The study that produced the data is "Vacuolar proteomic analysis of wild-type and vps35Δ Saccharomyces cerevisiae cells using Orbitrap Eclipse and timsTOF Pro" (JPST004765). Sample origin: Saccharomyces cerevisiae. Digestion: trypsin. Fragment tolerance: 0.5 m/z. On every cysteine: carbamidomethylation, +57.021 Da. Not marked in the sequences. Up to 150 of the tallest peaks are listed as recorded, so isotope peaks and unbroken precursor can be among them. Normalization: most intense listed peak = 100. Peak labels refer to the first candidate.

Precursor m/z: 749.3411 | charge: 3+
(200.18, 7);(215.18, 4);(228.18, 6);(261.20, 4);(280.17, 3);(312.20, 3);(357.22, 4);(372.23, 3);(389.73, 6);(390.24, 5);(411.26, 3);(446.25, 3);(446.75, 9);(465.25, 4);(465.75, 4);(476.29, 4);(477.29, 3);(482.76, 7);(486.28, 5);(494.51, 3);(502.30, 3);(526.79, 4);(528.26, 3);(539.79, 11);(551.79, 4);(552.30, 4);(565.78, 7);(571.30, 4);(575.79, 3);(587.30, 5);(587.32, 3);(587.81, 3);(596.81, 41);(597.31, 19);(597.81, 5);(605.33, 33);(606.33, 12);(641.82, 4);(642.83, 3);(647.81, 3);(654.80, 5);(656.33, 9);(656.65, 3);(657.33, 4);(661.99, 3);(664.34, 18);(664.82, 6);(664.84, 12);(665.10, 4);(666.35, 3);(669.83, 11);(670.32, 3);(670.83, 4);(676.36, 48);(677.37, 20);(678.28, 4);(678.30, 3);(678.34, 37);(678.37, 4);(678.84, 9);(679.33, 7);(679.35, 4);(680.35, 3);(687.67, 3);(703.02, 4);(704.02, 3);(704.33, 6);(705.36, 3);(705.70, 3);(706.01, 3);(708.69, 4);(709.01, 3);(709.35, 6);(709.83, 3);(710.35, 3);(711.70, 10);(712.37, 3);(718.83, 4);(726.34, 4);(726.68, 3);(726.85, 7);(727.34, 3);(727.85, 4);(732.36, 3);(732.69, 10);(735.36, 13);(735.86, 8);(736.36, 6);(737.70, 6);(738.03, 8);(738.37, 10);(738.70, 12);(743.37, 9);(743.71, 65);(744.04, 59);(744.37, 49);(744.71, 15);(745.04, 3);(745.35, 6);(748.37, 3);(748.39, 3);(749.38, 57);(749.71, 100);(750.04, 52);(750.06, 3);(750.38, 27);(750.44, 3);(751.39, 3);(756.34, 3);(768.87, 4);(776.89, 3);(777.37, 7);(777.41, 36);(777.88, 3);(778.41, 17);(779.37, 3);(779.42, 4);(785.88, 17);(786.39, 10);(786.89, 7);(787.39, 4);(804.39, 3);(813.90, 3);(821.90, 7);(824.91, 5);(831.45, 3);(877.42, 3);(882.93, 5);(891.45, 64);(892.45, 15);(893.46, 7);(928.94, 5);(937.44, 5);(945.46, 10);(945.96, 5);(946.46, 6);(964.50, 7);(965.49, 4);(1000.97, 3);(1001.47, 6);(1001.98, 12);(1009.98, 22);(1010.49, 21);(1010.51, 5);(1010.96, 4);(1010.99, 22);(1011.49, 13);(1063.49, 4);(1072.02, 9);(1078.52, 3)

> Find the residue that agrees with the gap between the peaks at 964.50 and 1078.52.
That is a gap of 114.02, so it matches asparagine (N) (residue mass 114.04).

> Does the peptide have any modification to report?
The answer is no.

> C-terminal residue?
Lysine (K)

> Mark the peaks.
261.20 is y2 +NK, 476.29 is y4 +TN, 605.33 is y5 +E, 676.36 is y6 +A, 777.41 is y7 +T, 891.45 is y8 +N, 945.46 is y16^2, 1009.98 is y17^2 +E, 711.70 is y18^3 +I, 228.18 is b2 +NI, 964.50 is b8, 482.76 is b8^2, 1078.52 is b9 +N, 539.79 is b9^2, 596.81 is b10^2 +N, 678.34 is b11^2 +Y, 735.36 is b12^2 +N, 785.88 is b13^2 +T, 200.18 is a2, 743.71 is parent-H2O^3, 606.33 is y5 13C, 677.37 is y6 13C, 892.45 is y8 13C, 965.49 is b8 13C

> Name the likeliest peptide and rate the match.
NIEQNHLDNNYNTAETNNK
Chance of being right: 99%